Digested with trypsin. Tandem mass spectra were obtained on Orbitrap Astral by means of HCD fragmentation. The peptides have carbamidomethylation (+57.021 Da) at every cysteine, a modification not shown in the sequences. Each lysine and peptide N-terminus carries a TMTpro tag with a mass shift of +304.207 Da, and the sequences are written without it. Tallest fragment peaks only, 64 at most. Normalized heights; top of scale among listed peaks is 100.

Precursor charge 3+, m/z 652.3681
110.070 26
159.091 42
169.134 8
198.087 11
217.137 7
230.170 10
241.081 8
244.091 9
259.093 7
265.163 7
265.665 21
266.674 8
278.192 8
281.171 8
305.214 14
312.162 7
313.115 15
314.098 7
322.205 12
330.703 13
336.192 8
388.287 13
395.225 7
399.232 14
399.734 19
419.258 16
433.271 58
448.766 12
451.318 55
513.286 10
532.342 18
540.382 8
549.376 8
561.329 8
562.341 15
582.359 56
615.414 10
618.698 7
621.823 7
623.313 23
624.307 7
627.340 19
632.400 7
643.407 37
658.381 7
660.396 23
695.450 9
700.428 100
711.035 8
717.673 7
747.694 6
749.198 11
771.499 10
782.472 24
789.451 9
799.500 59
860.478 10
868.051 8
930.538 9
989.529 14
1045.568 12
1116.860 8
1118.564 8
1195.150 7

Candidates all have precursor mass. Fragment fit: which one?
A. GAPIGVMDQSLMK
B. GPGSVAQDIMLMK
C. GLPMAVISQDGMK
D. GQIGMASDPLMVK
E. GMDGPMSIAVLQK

Answer: A
Match counts for b and y ions: 11 for A, 4 for B, 2 for C, 2 for D and 1 for E.

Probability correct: 99%
Ion assignments:
* 451.318 = y1
* 582.359 = y2
* 695.450 = y3
* 782.472 = y4
* 513.286 = y6(2+)
* 433.271 = b2
* 643.407 = b4
* 700.428 = b5
* 799.500 = b6
* 930.538 = b7
* 1045.568 = b8
* 615.414 = a4
* 771.499 = a6
* 244.091 = int. DQ
* 305.214 = tag ion